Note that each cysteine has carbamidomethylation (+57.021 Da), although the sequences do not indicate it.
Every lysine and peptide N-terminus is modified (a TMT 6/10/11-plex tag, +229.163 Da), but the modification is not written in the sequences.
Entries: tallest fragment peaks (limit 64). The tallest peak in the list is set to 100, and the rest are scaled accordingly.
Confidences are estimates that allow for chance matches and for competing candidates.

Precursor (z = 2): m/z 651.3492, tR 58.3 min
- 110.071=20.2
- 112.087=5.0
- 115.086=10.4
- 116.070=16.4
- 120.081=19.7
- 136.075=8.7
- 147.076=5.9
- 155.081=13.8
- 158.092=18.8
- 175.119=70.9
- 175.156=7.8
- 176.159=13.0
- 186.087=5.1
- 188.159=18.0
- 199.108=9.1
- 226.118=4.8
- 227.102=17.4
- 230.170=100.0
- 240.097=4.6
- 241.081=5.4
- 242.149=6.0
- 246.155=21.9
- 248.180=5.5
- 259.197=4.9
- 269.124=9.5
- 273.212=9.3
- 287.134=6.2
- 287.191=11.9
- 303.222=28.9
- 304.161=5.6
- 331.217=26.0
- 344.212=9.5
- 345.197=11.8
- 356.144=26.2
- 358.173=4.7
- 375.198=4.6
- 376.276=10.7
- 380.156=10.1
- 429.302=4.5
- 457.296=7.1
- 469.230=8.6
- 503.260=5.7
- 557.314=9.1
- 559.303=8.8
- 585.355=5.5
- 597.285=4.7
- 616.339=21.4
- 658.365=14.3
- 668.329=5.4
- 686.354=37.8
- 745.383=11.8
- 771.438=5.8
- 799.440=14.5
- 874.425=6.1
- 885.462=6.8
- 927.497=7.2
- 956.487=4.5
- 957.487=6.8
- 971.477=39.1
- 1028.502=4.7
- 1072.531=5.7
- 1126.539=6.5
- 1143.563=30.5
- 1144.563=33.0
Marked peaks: 175.119 is y1 +R, 304.161 is y2 +E, 375.198 is y3 +A, 503.260 is y4 +Q, 616.339 is y5 +L, 745.383 is y6 +E, 874.425 is y7 +E, 971.477 is y8 +P, 331.217 is b1 +T, 557.314 is b3 +PE, 686.354 is b4 +E, 799.440 is b5 +L, 927.497 is b6 +Q, 158.092 is y1-NH3, 287.134 is y2-NH3, 358.173 is y3-NH3, 303.222 is a1, 356.144 is int PEE, 469.230 is int PEEL, 597.285 is int PEELQ, 112.087 is Imm-R-NH3, 230.170 is cleaved tag
Potential peptides: {"TPEELQAER": "almost certain"}
Calculated monoisotopic mass: 1300.6826 Da
Explained intensity: 51%
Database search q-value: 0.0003
Protein: Liver carboxylesterase 1 (CES1, P23141)
Protein positions: 331-339
Observed mass: 1300.684 Da

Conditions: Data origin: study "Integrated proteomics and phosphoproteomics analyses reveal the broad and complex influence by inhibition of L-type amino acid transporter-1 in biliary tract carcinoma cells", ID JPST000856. Taxonomy: Homo sapiens. Sample details: strain: KKU-100; material: biliary tract cancer cells; extract: whole proteome. Cleaved with trypsin. Instrument: Q Exactive.